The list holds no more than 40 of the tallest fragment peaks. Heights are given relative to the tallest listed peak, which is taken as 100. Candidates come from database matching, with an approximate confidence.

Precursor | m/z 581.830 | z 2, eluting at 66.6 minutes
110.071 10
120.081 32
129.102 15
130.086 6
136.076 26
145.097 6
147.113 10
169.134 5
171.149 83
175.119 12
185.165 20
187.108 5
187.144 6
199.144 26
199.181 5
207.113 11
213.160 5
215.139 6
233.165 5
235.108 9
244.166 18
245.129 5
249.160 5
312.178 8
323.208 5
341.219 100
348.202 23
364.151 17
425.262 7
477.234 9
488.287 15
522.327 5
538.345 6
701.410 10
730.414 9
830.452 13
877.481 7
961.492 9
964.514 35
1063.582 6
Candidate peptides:
- VVSFEIFPPK	firm, 99%
Modifications: none | Calculated mass: 1161.6434 Da | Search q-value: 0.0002 | Protein's organism: Dehalobacter restrictus
Ions assigned: {"147.113": "y1", "244.166": "y2", "341.219": "y3", "488.287": "y4", "730.414": "y6", "877.481": "y7", "964.514": "y8", "1063.582": "y9", "199.144": "b2", "129.102": "y1-H2O", "130.086": "y1-NH3", "323.208": "y3-H2O", "171.149": "a2", "187.108": "int. VS", "207.113": "int. SF-CO", "235.108": "int. SF", "245.129": "int. FP", "364.151": "int. SFE", "477.234": "int. SFEI", "120.081": "imm F"}

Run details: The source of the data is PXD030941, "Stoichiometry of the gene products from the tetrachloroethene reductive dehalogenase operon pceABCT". Sample species: Dehalobacter restrictus. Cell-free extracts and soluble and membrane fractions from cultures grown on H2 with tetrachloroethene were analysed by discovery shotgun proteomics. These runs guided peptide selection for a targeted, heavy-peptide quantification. For digestion, trypsin was used. Instrument: Orbitrap Exploris 480, HCD.